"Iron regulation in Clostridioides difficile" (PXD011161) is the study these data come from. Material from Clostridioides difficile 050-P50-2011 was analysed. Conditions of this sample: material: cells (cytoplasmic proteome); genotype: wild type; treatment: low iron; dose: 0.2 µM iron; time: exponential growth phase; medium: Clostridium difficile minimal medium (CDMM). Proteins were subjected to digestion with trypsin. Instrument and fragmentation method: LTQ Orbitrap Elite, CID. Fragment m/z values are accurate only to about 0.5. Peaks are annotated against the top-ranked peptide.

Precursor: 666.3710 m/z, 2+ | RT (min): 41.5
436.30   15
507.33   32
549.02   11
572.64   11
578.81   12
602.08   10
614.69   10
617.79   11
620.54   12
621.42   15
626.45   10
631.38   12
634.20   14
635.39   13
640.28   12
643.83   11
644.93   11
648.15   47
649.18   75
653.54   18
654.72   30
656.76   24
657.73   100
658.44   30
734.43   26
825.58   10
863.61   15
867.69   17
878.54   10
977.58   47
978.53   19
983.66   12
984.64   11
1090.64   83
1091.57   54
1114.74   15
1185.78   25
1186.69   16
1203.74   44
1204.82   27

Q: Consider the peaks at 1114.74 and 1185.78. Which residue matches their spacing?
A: Gap of 71.04 observed, consistent with residue mass 71.04 for alanine (A).

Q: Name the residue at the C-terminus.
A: The residue is lysine (K).

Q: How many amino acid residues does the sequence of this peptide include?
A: It has 12 residues.

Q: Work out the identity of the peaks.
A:
436.30  y4
507.33  y5 +A
620.54  y6 +I
734.43  y7 +N
863.61  y8 +E
977.58  y9 +N
1090.64  y10 +L
1203.74  y11 +I
825.58  b7
983.66  b9 +AS
1114.74  b10 +M
1185.78  b11 +A
878.54  b8-H2O
657.73  precursor-H2O++
978.53  y9 M+1
1091.57  y10 M+1
1204.82  y11 M+1

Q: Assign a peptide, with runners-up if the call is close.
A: KILNENIASMAK
Estimated confidence: 0.99